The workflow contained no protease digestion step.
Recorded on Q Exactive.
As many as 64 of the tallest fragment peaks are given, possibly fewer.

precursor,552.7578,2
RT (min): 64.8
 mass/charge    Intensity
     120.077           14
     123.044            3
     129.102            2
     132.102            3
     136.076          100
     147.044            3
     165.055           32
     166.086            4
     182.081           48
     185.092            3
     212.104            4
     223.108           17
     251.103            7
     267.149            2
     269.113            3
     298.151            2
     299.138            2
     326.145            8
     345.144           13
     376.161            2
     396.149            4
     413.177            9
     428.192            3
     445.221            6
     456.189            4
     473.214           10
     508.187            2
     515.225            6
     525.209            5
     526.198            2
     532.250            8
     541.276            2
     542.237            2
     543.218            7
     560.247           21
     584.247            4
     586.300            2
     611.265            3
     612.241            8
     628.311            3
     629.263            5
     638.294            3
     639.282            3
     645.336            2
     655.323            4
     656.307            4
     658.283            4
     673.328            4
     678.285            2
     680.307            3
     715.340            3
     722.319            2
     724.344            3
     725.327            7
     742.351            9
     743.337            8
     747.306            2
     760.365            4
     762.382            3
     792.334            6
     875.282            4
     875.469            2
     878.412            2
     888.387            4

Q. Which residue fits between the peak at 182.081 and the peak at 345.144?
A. The observed gap, 163.063, agrees with the residue mass of tyrosine (Y), 163.063.

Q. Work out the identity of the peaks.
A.
- 182.081: y(1)
- 345.144: y(2)
- 185.092: b(2)
- 299.138: b(3)
- 413.177: b(4)
- 560.247: b(5)
- 673.328: b(6)
- 760.365: b(7)
- 396.149: b(4)-NH3
- 542.237: b(5)-H2O
- 543.218: b(5)-NH3
- 655.323: b(6)-H2O
- 656.307: b(6)-NH3
- 742.351: b(7)-H2O
- 743.337: b(7)-NH3
- 532.250: a(5)
- 645.336: a(6)
- 212.104: PN internal
- 223.108: SY-CO internal
- 251.103: SY internal
- 326.145: PNN internal
- 376.161: NNF internal
- 473.214: PNNF internal
- 586.300: PNNFL internal
- 136.076: immonium Y

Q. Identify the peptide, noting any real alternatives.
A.
1. SPNNFLSYY - 0.99

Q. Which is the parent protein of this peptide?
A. G1/S-specific cyclin-D1 (CCND1, P24385), residues 219 to 227.